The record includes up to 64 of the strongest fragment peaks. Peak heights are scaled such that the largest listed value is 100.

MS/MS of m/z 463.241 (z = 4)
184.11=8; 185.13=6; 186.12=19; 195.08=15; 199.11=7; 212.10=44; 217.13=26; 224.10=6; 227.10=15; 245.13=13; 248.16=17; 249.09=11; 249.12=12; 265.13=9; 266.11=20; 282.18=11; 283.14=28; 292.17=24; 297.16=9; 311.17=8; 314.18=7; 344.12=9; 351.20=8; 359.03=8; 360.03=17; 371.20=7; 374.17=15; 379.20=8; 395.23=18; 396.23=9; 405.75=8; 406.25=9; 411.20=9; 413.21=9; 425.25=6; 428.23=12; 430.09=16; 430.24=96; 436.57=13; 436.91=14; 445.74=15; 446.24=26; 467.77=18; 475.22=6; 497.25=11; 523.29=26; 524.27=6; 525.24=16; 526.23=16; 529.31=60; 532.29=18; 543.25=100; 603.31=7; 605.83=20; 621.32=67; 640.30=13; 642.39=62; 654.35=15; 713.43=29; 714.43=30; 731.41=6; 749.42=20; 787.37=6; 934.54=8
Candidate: KANGGDPFEGKKPEFTK [very strong]
Modified residues: none
Elemental formula: C83H128N22O26
Neutral mass: 1848.935 Da
Stretches of unproven order: K1-N3, G10-K11, T16-K17
Identified fragments:
| m/z | ion |
|---|---|
| 248.16 | y2 |
| 297.16 | b3-17 |
| 311.17 | y5^2 |
| 314.18 | b3 |
| 344.12 | internal NGGD |
| 371.20 | b4 |
| 374.17 | internal PFE |
| 395.23 | y3 |
| 411.20 | b5-17 |
| 428.23 | b5 |
| 436.57 | y11^3 |
| 436.91 | y11^3 isotope |
| 467.77 | y8^2 |
| 475.22 | internal PEFT |
| 523.29 | y9-18^2 |
| 524.27 | y4 |
| 525.24 | b6-18 |
| 526.23 | b6-17 |
| 532.29 | y9^2 |
| 543.25 | b6 |
| 603.31 | y5-18 |
| 605.83 | y10^2 |
| 621.32 | y5 |
| 640.30 | b7 |
| 654.35 | y11^2 |
| 731.41 | y6-18 |
| 749.42 | y6 |
| 787.37 | b8 |
| 934.54 | y8 |
Further peaks fit a co-eluting peptide: NPAIVPTGR, charge 2, m/z 462.77; its peaks: b2 212.10, b3 283.14, b4 396.23, y4 430.24, y5 529.31, y6 642.39, y7 713.43

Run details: In terms of species, the sample is from Chlorobaculum tepidum TLS. The digest was prepared with trypsin. The experiment used HCD for fragmentation.